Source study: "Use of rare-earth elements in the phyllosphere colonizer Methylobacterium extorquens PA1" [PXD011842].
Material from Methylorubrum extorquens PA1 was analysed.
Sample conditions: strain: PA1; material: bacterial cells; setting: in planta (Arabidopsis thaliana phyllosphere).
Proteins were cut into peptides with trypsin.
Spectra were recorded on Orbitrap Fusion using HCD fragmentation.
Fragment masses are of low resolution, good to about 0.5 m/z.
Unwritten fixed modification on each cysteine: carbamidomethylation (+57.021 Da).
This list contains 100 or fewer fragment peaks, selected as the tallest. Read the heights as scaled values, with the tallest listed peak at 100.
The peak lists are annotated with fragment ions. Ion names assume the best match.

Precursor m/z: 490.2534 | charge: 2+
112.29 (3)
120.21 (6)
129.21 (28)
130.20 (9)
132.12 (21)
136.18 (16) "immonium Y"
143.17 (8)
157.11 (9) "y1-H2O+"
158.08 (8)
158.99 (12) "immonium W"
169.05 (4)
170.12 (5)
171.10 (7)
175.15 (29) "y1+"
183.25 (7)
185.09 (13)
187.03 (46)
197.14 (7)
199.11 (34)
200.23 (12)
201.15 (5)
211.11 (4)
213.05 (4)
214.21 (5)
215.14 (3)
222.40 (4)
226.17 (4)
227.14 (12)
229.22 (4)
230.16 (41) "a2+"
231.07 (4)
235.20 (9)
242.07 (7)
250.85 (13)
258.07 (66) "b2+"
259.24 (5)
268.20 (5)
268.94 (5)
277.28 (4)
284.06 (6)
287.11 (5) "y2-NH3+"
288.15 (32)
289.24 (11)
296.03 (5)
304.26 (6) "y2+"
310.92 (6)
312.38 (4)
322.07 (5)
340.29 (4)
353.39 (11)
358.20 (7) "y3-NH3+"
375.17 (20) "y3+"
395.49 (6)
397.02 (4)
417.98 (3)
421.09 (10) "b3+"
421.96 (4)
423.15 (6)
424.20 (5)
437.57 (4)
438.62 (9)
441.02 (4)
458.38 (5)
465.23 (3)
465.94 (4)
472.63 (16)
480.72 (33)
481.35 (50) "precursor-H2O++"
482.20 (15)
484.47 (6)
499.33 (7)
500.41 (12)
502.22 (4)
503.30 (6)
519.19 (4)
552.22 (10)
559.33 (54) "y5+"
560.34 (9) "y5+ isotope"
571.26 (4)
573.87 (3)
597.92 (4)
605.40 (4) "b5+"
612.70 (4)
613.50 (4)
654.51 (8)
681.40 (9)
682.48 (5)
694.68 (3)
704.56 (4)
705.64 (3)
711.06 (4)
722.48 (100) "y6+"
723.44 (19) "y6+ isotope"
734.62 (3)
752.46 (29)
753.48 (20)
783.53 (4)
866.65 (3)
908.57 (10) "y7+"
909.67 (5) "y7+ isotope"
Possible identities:
  AWYAIAER - 99%
Modifications: none | Formula: C46H66N12O12 | Theoretical neutral mass: 978.4923 Da | Precursor error: -0.1 ppm | Bond coverage: 6 of 7 | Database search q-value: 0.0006 | Neutral mass: 978.492 Da | Order taken from the database: A4-I5